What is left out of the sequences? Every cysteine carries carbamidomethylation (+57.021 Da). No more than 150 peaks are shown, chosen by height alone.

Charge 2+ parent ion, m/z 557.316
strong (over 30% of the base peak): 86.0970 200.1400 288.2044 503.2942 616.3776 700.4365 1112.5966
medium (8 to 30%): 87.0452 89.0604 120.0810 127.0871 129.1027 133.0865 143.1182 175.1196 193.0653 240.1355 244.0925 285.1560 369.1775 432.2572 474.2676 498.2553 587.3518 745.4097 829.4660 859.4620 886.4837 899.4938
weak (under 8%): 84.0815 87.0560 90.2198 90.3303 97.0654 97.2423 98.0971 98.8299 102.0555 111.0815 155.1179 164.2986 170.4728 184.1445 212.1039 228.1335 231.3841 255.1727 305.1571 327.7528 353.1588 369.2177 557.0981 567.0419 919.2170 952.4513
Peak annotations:
86.0970	imm(L/I)
87.0560	imm(N)
102.0555	imm(E)
175.1196	y1+
255.1727	b2+
369.2177	b3+
432.2572	y4+
498.2553	b4+
503.2942	y5+
616.3776	y6+
745.4097	y7+
859.4620	y8+
Ranking:
1. [Formyl]-IINEIAGISR, 0.90
Theoretical neutral mass: 1112.6190 Da
Matched intensity: 34%
Bonds covered: 6 of 9
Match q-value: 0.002
Precursor neutral mass: 1112.617 Da
Order not shown by the fragments: I1-I2, G7-S9

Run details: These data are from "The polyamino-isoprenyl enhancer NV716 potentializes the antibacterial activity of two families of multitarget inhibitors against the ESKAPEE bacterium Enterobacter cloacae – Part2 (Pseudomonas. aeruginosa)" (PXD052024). Sample origin: Pseudomonas aeruginosa BWHPSA046. Experimental condition: strain: PAO1; material: total cell lysate; extract: streptavidin enrichment of desthiobiotin-clicked proteins. enzyme=trypsin. Analysis was carried out on Q Exactive Plus. Multiply charged fragments may be listed at their singly charged m/z, since the data were charge-deconvoluted.